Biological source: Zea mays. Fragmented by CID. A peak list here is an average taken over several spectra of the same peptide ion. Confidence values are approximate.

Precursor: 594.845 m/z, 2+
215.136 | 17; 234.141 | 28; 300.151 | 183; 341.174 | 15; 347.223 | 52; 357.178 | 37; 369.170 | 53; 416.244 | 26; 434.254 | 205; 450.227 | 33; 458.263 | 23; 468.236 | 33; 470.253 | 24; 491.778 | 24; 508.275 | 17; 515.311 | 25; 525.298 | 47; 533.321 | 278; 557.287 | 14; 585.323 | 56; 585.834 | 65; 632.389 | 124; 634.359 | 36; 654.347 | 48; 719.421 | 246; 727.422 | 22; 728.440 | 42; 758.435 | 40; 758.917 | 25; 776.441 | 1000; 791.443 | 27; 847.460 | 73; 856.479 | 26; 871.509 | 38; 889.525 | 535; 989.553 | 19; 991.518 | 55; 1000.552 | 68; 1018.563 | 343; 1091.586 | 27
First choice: GIELGSVVSISK (99%)
Modified residues: none; Formula: C52H93N13O18; Share of listed intensity explained: 81%; Backbone bonds with an ion: 9 of 11; Taxon: Zea mays; Residues whose order the peaks leave open: G1-I2, S11-K12
Annotated peaks: {"y2+": 234.141, "b3+": 300.151, "y3+": 347.223, "y4-H2O+": 416.244, "y4+": 434.254, "b5+": 470.253, "y5-H2O+": 515.311, "y5+": 533.321, "b6+": 557.287, "precursor-H2O++": 585.834, "y6+": 632.389, "y7+": 719.421, "y8-H2O+": 758.435, "y8+": 776.441, "y9-H2O+": 871.509, "y9+": 889.525, "y10-H2O+": 1000.552, "y10+": 1018.563}